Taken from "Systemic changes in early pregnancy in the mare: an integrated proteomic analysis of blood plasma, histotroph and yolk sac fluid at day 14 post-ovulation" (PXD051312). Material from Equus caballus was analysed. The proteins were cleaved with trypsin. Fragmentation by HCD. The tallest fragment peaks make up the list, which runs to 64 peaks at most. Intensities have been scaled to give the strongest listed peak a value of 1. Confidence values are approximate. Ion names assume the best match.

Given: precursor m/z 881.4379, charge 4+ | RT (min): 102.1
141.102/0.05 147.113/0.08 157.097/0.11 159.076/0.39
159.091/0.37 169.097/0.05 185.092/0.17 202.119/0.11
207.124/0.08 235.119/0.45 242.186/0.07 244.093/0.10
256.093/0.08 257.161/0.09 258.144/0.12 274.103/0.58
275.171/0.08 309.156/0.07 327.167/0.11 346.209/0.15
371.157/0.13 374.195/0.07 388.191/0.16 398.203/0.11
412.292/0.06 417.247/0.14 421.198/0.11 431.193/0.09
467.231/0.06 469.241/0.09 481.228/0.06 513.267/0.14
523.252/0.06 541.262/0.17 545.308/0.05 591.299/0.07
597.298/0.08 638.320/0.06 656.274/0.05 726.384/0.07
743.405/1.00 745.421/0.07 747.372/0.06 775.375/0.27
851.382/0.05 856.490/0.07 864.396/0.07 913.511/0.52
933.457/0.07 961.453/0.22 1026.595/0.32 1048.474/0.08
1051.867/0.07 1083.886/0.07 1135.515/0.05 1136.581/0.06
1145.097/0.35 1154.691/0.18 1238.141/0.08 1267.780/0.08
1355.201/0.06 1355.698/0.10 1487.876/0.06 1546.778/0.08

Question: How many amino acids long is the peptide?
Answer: Residues: 33.

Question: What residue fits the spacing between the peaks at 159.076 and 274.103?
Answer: Observed difference: 115.027. Matching residue: aspartate (D). Residue mass: 115.027.

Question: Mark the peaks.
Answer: 147.113 -> y1, 275.171 -> y2, 346.209 -> y3, 417.247 -> y4, 545.308 -> y5, 743.405 -> y7, 856.490 -> y8, 913.511 -> y9, 1026.595 -> y10, 1154.691 -> y11, 1267.780 -> y12, 1487.876 -> y14, 1145.097 -> y21^2, 1238.141 -> y22^2, 1355.201 -> y24^2, 1083.886 -> y30^3, 159.076 -> b2, 274.103 -> b3, 371.157 -> b4, 1048.474 -> b11, 257.161 -> y2-H2O, 258.144 -> y2-NH3, 726.384 -> y7-NH3, 1136.581 -> y21-NH3^2, 256.093 -> b3-H2O, 141.102 -> internal PA-CO, 157.097 -> internal PS-CO, 169.097 -> internal PA, 185.092 -> internal PS, 207.124 -> internal PH-CO, 235.119 -> internal PH, 242.186 -> internal LK, 244.093 -> internal DQ, 309.156 -> internal PTQ-H2O, 327.167 -> internal PTQ, 398.203 -> internal PTQA, 412.292 -> internal LKIG, 421.198 -> internal PHW, 431.193 -> internal PAFD, 469.241 -> internal PTQAA, 541.262 -> internal PSGEGL, 597.298 -> internal PTQAAQ, 159.091 -> W immonium, 1355.698 -> y24^2 iso1

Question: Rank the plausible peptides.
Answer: TGDPSGEGLPHWPAFDQNEGYLKIGIPTQAAQK
P(correct): 99%
Other possibilities: -